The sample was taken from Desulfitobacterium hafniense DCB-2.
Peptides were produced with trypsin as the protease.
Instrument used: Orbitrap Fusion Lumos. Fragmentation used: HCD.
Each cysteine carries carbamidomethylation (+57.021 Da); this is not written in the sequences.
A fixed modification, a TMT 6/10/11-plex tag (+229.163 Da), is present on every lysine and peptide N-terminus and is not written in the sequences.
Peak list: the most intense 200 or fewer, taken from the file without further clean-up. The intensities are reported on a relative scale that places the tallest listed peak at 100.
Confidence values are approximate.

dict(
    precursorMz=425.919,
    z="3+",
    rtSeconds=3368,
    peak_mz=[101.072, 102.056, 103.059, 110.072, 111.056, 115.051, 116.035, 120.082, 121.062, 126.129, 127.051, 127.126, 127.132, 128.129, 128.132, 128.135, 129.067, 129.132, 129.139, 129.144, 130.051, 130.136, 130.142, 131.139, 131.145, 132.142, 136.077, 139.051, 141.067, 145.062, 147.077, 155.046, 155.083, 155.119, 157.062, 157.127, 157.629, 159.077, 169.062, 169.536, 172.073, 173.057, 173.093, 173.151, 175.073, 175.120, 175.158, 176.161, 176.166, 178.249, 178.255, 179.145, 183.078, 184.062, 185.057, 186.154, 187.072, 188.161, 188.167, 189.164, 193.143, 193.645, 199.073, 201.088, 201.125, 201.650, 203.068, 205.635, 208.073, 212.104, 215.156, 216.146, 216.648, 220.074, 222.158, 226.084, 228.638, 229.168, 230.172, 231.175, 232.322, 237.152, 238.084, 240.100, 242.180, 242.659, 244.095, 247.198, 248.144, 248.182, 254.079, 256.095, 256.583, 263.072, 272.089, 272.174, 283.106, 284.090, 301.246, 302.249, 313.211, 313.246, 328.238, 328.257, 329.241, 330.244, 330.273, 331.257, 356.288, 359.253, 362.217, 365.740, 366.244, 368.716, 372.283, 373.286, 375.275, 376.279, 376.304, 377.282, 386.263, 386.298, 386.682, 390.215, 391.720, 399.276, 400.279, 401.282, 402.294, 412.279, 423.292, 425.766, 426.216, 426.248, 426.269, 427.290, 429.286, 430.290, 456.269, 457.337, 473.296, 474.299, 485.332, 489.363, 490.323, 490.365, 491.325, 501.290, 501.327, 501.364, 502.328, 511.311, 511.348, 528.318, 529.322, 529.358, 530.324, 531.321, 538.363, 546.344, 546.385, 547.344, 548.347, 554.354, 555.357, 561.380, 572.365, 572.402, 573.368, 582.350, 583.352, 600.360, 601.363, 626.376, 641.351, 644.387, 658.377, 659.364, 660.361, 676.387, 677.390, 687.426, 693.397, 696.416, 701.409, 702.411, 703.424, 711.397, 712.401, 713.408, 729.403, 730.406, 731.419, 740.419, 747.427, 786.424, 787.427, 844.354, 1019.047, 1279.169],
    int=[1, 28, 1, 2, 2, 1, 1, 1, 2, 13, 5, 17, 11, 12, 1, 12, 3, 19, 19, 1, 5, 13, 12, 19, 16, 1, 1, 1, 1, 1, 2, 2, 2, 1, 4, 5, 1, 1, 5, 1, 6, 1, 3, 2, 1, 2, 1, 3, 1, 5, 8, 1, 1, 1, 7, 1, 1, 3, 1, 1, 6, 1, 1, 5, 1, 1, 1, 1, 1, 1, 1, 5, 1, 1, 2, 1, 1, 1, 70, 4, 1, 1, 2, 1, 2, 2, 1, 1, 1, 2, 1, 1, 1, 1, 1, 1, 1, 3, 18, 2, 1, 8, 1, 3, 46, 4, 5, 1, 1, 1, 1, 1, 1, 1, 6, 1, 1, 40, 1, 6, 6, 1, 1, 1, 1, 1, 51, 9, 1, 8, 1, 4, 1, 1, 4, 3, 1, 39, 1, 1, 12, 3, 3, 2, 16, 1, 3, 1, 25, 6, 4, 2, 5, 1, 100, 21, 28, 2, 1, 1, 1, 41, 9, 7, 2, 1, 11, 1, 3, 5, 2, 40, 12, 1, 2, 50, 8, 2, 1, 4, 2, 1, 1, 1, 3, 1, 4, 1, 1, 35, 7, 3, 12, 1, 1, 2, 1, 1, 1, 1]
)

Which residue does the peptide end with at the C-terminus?
Lysine, K.

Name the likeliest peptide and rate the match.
{"VAEAEGNK": "very strong"}

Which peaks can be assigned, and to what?
| m/z | ion |
|---|---|
| 102.056 | imm E |
| 103.059 | imm E+i |
| 126.129 | reporter |
| 127.126 | reporter |
| 127.132 | reporter |
| 128.129 | reporter |
| 128.132 | reporter |
| 128.135 | reporter |
| 129.132 | reporter |
| 129.139 | reporter |
| 129.144 | reporter |
| 130.136 | reporter |
| 130.142 | reporter |
| 131.139 | reporter |
| 131.145 | reporter |
| 132.142 | reporter+i |
| 159.077 | internal EG-CO |
| 169.062 | internal EG-H2O |
| 172.073 | internal GN |
| 173.093 | internal AE-CO |
| 183.078 | internal AE-H2O |
| 187.072 | internal EG |
| 201.088 | internal AE |
| 230.172 | intact tag |
| 231.175 | intact tag+i |
| 237.152 | y2-NH3²⁺ |
| 301.246 | a1 |
| 302.249 | a1+i |
| 329.241 | b1 |
| 330.244 | b1+i |
| 359.253 | y1-NH3 |
| 372.283 | a2 |
| 373.286 | a2+i |
| 376.279 | y1 |
| 377.282 | y1+i |
| 400.279 | b2 |
| 401.282 | b2+i |
| 473.296 | y2-NH3 |
| 474.299 | y2-NH3+i |
| 490.323 | y2 |
| 491.325 | y2+i |
| 501.327 | a3 |
| 502.328 | a3+i |
| 511.311 | b3-H2O |
| 529.322 | b3 |
| 530.324 | b3+i |
| 547.344 | y3 |
| 548.347 | y3+i |
| 572.365 | a4 |
| 573.368 | a4+i |
| 582.350 | b4-H2O |
| 583.352 | b4-H2O+i |
| 600.360 | b4 |
| 601.363 | b4+i |
| 658.377 | y4-H2O |
| 659.364 | y4-NH3 |
| 660.361 | y4-NH3+i |
| 676.387 | y4 |
| 677.390 | y4+i |
| 701.409 | a5 |
| 702.411 | a5+i |
| 711.397 | b5-H2O |
| 712.401 | b5-H2O+i |
| 729.403 | b5 |
| 730.406 | b5+i |
| 747.427 | y5 |
| 786.424 | b6 |
| 787.427 | b6+i |

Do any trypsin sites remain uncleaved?
Zero missed sites.

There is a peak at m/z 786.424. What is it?
The signal at m/z 786.424 corresponds to b6, namely the first 6 residues (VAEAEG), charge 1+.